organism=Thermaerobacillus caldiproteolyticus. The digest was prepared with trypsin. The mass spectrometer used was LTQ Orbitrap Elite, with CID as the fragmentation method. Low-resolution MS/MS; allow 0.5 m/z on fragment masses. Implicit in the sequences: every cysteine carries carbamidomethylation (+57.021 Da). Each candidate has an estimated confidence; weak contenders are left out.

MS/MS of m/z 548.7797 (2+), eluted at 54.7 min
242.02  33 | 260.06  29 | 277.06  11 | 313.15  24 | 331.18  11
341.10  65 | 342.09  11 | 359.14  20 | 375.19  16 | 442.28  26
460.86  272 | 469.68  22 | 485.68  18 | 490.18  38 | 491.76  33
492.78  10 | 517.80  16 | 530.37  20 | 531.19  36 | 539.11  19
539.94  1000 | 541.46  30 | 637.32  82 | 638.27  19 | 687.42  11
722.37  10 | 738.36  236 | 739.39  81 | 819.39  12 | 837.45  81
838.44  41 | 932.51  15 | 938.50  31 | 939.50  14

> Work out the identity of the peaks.
  375.19 y3
  490.18 y4
  637.32 y5
  738.36 y6
  837.45 y7
  938.50 y8
  469.68 y8²⁺
  260.06 b3
  460.86 y8-H2O²⁺
  242.02 b3-H2O
  341.10 b4-H2O
  442.28 b5-H2O
  539.94 p-H2O²⁺
  638.27 y5 M+1
  739.39 y6 M+1
  838.44 y7 M+1
  939.50 y8 M+1

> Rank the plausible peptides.
* TGTVTFDVEK [0.99]

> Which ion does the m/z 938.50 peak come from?
The ion observed at m/z 938.50 is y8. It represents the last 8 residues (TVTFDVEK), charge 1+.